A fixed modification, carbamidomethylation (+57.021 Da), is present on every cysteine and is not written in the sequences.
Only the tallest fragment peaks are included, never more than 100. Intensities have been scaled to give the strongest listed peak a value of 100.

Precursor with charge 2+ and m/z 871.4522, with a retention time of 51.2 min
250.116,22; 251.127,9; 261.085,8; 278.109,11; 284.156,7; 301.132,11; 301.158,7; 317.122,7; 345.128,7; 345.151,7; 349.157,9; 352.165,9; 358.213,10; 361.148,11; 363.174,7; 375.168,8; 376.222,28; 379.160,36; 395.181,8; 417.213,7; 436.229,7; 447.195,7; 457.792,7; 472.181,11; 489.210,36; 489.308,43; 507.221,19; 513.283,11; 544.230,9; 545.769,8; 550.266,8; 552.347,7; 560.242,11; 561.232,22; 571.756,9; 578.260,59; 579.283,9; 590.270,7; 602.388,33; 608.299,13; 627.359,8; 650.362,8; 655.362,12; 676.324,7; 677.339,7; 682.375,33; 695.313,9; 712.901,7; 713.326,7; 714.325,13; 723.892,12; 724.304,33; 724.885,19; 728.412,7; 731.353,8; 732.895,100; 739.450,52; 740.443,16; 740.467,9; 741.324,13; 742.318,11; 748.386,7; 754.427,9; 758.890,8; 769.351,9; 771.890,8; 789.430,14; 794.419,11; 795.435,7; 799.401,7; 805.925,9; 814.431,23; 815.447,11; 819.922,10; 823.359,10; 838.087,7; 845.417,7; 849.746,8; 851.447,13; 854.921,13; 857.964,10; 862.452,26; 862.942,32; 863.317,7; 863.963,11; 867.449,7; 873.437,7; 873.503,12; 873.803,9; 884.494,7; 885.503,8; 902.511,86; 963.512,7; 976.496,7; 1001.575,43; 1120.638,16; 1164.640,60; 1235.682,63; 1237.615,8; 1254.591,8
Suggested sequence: NYTQAYVYHLIQTK
ID confidence: confident, 99%
Molecular formula: C81H120N20O23
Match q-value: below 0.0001
Residues the ladder does not order: Q12-K14
Peak identities: 376.222 [y3 +QTK], 489.308 [y4 +I], 602.388 [y5 +L], 739.450 [y6 +H], 902.511 [y7 +Y], 1001.575 [y8 +V], 1164.640 [y9 +Y], 1235.682 [y10 +A], 682.375 [y11²⁺ +Q], 732.895 [y12²⁺ +T], 814.431 [y13²⁺ +Y], 278.109 [b2 +NY], 379.160 [b3 +T], 507.221 [b4 +Q], 578.260 [b5 +A], 741.324 [b6 +Y], 358.213 [y3-H2O], 884.494 [y7-H2O], 723.892 [y12-H2O²⁺], 805.925 [y13-NH3²⁺], 261.085 [b2-NH3], 361.148 [b3-H2O], 489.210 [b4-H2O], 560.242 [b5-H2O], 561.232 [b5-NH3], 724.304 [b6-NH3], 823.359 [b7-NH3], 250.116 [a2], 550.266 [a5], 713.326 [a6], 862.452 [p-H2O²⁺], 862.942 [p-NH3²⁺], 301.132 [internal YH], 513.283 [internal VYHL]

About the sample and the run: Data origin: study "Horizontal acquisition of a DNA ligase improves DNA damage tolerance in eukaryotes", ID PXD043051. The sample originates from Adineta vaga. Experimental condition: material: whole animal soluble protein extract. Peptides were generated by digestion with trypsin. Tandem mass spectra were obtained on timsTOF Pro.